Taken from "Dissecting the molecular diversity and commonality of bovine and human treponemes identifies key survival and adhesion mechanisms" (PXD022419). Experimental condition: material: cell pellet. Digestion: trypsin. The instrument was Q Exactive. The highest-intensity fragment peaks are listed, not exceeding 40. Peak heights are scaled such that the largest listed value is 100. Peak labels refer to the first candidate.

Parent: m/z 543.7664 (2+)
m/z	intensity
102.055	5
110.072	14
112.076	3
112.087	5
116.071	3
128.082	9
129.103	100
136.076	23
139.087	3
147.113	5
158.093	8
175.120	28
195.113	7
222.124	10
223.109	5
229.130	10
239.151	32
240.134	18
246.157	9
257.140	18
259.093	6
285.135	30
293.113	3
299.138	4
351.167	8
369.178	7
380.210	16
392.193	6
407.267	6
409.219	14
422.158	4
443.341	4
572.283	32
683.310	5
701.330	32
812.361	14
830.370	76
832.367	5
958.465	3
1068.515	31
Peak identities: 175.120 = y1 +R, 246.157 = y2 +A, 409.219 = y3 +Y, 572.283 = y4 +Y, 701.330 = y5 +E, 351.167 = y5++, 830.370 = y6 +E, 958.465 = y7 +K, 158.093 = y1-NH3, 229.130 = y2-NH3, 392.193 = y3-NH3, 683.310 = y5-H2O, 812.361 = y6-H2O, 239.151 = b2-H2O, 240.134 = b2-NH3, 369.178 = b3-NH3, 259.093 = int EE, 293.113 = int EY, 422.158 = int EEY, 102.055 = immonium E, 112.087 = immonium R-NH3, 136.076 = immonium Y
Possible identities:
1. QKEEYYAR (very high, 99%)
Mods: none; Molecular formula: C48H71N13O16; Backbone bonds with an ion: 7 of 7; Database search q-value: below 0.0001; Source protein: ATPase (FUT82_06425, A0A0B7GVU4); Position in protein: 50-57; Observed mass: 1085.518 Da; Residues the ladder does not order: none